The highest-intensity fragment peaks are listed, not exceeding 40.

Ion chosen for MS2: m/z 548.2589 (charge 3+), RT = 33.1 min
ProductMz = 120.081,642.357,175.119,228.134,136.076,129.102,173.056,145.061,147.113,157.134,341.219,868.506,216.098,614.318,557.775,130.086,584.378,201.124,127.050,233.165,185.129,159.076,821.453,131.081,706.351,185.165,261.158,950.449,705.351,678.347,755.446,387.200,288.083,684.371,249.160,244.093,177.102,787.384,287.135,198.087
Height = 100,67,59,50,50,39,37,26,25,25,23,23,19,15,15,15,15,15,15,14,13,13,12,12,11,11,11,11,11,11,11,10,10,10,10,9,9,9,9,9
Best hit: N(+0.98)GDGAIFYNFRPDR
Reliability: 0.85
Runners-up: none in contention
Mods: deamidation on N1; Calculated monoisotopic mass: 1641.7536 Da; Error: +0.8 ppm; Explained intensity: 50%; Bond coverage: 6 of 13
Peak annotations: 120.08 = Imm-F; 175.12 = y1+; 136.08 = Imm-Y; 173.06 = b2+; 145.06 = a2+; 157.13 = int(AI-CO); 614.32 = y9++; 557.78 = y8++; 233.17 = int(IF-CO); 185.13 = int(AI); 261.16 = int(IF); 950.45 = y7-NH3+; 678.35 = y11++; 387.20 = y3+; 288.08 = b3+; 244.09 = int(DGA); 787.38 = y6-NH3+

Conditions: The peptides result from digestion with trypsin. The peptide ions were fragmented by HCD; the mass spectrometer was Q Exactive HF.